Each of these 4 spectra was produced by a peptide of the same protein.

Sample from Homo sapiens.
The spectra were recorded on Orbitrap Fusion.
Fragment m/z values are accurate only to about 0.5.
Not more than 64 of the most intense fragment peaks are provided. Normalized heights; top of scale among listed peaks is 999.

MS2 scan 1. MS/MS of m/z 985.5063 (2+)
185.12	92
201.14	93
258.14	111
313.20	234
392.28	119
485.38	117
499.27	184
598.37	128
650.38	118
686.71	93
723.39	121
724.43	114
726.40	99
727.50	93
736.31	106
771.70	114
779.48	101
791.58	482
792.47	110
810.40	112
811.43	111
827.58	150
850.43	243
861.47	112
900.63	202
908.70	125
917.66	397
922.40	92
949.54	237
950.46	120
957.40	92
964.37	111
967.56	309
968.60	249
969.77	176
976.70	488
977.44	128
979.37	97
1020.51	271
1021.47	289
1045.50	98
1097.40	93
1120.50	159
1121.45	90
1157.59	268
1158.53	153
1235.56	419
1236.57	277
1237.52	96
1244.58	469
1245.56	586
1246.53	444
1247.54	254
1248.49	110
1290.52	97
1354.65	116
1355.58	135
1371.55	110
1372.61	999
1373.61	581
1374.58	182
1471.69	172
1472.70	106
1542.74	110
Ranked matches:
1. GIEQAVQSHAVAEEEAR[+10.0083]K[+8.0142], probability 0.99
Explained peaks: 392.28 = y3, 499.27 = b5, 598.37 = b6, 650.38 = y5, 726.40 = b7, 736.31 = y13(2+), 779.48 = y6, 850.43 = y7, 900.63 = y16(2+), 922.40 = a9, 949.54 = y8, 976.70 = precursor-H2O(2+), 1020.51 = y9, 1021.47 = b10, 1120.50 = b11, 1121.45 = b11 isotope, 1157.59 = y10, 1158.53 = y10 isotope, 1244.58 = y11, 1354.65 = y12-H2O, 1372.61 = y12, 1373.61 = y12 isotope, 1471.69 = y13, 1472.70 = y13 isotope, 1542.74 = y14

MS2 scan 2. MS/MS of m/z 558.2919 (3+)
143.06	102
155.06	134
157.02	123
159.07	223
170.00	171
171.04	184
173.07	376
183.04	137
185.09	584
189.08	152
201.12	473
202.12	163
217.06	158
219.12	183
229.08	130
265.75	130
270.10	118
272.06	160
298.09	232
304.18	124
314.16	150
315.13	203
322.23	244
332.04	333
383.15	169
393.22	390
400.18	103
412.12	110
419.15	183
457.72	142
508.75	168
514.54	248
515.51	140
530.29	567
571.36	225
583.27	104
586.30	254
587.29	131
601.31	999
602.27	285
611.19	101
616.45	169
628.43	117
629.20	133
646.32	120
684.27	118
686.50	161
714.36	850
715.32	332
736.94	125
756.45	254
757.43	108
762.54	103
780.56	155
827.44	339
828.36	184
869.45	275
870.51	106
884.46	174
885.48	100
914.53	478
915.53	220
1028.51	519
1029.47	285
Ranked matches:
1. LSTDDLNSLIAHAHR[+10.0083], probability 0.99
Explained peaks: 173.07 = a2, 185.09 = y1, 201.12 = b2, 265.75 = y4(2+), 304.18 = y2-H2O, 322.23 = y2, 393.22 = y3, 457.72 = y8(2+), 530.29 = y4, 571.36 = y10(2+), 583.27 = y5-H2O, 601.31 = y5, 602.27 = y5 isotope, 686.50 = y12(2+), 714.36 = y6, 715.32 = y6 isotope, 736.94 = y13(2+), 780.56 = y14(2+), 827.44 = y7, 828.36 = y7 isotope, 914.53 = y8, 915.53 = y8 isotope, 1028.51 = y9, 1029.47 = y9 isotope

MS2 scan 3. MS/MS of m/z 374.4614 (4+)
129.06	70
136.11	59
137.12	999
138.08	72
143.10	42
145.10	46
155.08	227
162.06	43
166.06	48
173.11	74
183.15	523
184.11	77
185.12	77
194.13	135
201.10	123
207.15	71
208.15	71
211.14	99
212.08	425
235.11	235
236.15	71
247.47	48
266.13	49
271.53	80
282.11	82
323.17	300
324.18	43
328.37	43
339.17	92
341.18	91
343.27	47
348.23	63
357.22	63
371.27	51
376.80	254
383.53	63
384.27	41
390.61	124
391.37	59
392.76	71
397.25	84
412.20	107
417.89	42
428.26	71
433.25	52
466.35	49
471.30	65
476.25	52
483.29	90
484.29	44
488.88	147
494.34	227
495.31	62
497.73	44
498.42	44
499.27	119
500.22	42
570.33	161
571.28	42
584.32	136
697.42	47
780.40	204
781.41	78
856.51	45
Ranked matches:
1. EVAGAK[+8.0142]PHITAAEGK[+8.0142], probability 0.99
Explained peaks: 137.12 = y1-H2O, 155.08 = y1, 194.13 = y2-H2O, 201.10 = a2, 211.14 = b2-H2O, 212.08 = y2, 282.11 = b3-H2O, 323.17 = y3-H2O, 339.17 = b4-H2O, 341.18 = y3, 357.22 = b4, 390.61 = b8-H2O(2+), 412.20 = y4, 417.89 = y8(2+), 428.26 = b5, 483.29 = y5, 570.33 = y11(2+), 584.32 = y6, 697.42 = y7, 780.40 = b8-H2O

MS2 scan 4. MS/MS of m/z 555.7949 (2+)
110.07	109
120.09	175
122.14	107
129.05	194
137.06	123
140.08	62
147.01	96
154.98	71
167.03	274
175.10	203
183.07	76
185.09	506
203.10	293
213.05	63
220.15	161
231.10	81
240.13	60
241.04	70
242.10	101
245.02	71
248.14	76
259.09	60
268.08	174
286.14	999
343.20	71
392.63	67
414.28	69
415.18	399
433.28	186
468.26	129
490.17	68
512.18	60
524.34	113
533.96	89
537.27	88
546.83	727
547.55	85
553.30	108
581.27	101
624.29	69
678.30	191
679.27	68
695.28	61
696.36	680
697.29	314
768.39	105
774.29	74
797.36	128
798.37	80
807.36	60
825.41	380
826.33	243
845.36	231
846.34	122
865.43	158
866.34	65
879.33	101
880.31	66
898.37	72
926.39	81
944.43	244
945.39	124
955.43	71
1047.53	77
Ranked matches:
1. R[+10.0083]VAMIDETR[+10.0083], probability 0.99
Explained peaks: 167.03 = y1-H2O, 185.09 = y1, 248.14 = b2-H2O, 268.08 = y2-H2O, 286.14 = y2, 414.28 = y7-H2O(2+), 415.18 = y3, 468.26 = b4, 512.18 = y4-H2O, 546.83 = precursor-H2O(2+), 553.30 = a5, 581.27 = b5, 678.30 = b6-H2O, 696.36 = b6, 697.29 = b6 isotope, 774.29 = y6, 797.36 = a7, 807.36 = b7-H2O, 825.41 = b7, 826.33 = b7 isotope, 845.36 = y7, 846.34 = y7 isotope, 898.37 = a8, 926.39 = b8, 944.43 = y8, 945.39 = y8 isotope

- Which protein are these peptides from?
  MICOS complex subunit MIC60 (IMMT, Q16891).

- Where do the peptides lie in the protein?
  EVAGAKPHITAAEGK (316-330), LSTDDLNSLIAHAHR (396-410), GIEQAVQSHAVAEEEARK (548-565), RVAMIDETR (644-652).

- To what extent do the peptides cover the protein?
  The protein has 758 residues and they cover 57 of them (8%).